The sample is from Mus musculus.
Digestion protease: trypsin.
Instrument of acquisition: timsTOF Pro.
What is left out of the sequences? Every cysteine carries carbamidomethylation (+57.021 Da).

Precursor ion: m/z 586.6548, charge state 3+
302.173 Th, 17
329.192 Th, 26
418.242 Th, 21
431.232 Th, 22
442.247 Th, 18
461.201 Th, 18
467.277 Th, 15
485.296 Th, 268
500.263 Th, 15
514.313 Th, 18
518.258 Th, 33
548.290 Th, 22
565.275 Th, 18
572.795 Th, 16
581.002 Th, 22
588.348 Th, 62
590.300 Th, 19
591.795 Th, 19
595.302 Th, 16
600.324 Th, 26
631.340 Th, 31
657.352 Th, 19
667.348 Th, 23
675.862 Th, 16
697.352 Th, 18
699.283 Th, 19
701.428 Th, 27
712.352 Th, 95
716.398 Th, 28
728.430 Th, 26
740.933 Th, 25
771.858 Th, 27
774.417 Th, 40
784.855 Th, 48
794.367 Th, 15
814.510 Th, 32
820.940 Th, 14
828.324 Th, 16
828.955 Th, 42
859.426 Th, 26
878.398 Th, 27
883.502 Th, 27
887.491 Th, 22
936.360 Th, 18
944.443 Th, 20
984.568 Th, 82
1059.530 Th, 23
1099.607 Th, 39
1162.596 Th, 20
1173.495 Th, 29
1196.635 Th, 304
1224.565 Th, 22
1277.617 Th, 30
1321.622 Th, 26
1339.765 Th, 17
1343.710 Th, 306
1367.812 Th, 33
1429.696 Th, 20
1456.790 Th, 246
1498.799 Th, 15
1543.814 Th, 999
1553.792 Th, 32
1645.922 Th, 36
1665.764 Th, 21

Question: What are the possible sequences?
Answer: TLSLFPDTLLGDPGRR (99%)

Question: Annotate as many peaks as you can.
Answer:
302.173,b3+
461.201,internal FPDT
485.296,y4+
590.300,y11-NH3++
600.324,y5+
657.352,y6+
774.417,b7+
828.955,y15++
883.502,y8+
984.568,y9+
1099.607,y10+
1196.635,y11+
1343.710,y12+
1456.790,y13+
1543.814,y14+

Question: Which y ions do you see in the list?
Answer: y4, y5, y6, y8, y9, y10, y11, y12, y13, y14 and y15.

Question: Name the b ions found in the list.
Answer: b3 and b7.

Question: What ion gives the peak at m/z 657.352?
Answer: The signal at m/z 657.352 is annotated y6+: the last 6 residues (GDPGRR), charge 1+.